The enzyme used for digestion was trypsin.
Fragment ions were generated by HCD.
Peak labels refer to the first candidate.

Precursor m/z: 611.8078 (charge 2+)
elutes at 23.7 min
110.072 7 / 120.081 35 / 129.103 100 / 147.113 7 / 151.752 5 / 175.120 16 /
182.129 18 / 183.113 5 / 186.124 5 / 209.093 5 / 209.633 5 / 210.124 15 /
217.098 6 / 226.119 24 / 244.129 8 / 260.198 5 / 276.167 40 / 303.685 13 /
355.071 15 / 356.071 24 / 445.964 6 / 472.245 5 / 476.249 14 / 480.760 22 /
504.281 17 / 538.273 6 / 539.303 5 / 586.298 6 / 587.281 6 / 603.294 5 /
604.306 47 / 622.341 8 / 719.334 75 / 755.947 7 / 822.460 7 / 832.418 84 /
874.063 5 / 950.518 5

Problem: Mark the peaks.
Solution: {"175.12": "y1", "276.17": "y2", "476.25": "y4", "604.31": "y5", "719.33": "y6", "832.42": "y7", "480.76": "y8²⁺", "538.27": "y9²⁺", "504.28": "b4", "586.30": "y5-H2O", "587.28": "y5-NH3", "472.25": "y8-NH3²⁺", "603.29": "p-NH3²⁺", "244.13": "internal-DK", "120.08": "immonium F"}

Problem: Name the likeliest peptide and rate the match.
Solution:
1. FDKLDQAETR, probability 99%